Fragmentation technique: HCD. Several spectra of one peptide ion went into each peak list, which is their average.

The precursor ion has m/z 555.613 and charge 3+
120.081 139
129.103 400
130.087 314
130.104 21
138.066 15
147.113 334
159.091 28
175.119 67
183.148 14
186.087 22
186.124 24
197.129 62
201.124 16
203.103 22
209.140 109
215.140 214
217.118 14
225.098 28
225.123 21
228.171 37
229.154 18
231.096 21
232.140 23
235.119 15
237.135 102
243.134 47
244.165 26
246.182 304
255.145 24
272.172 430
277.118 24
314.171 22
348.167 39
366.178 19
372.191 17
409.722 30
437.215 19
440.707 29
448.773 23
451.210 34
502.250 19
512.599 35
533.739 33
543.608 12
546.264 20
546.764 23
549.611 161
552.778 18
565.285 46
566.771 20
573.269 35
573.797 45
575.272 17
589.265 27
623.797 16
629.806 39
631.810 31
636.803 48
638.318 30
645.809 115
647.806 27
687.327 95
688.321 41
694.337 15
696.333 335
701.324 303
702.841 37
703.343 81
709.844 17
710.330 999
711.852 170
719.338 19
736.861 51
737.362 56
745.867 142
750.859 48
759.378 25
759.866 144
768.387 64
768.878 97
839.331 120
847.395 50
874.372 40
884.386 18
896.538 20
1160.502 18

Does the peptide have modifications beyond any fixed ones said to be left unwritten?
Negative.

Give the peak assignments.
imm. F 120.081 | y1-H2O 129.103 | y1-NH3 130.087 | y1-H2O+i 130.104 | y1 147.113 | int. ET-CO 203.103 | a2 215.140 | b2-H2O 225.123 | y2-H2O 228.171 | y2-NH3 229.154 | int. ET 231.096 | b2 243.134 | y2 246.182 | int. FE 277.118 | b3-H2O 372.191 | y7²⁺ 409.722 | b8²⁺ 502.250 | y13³⁺ 512.599 | p-H2O³⁺ 549.611 | y10-NH3²⁺ 565.285 | b9²⁺ 566.771 | y10²⁺ 573.797 | y11-NH3²⁺ 629.806 | b11-H2O²⁺ 636.803 | y11²⁺ 638.318 | b11²⁺ 645.809 | b12-H2O²⁺ 701.324 | y12-H2O²⁺ 702.841 | y12-NH3²⁺ 703.343 | b12²⁺ 710.330 | y12²⁺ 711.852 | b13-H2O²⁺ 750.859 | b13²⁺ 759.866 | b7 847.395

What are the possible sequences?
ELFEGRDRETGEVK [near certain]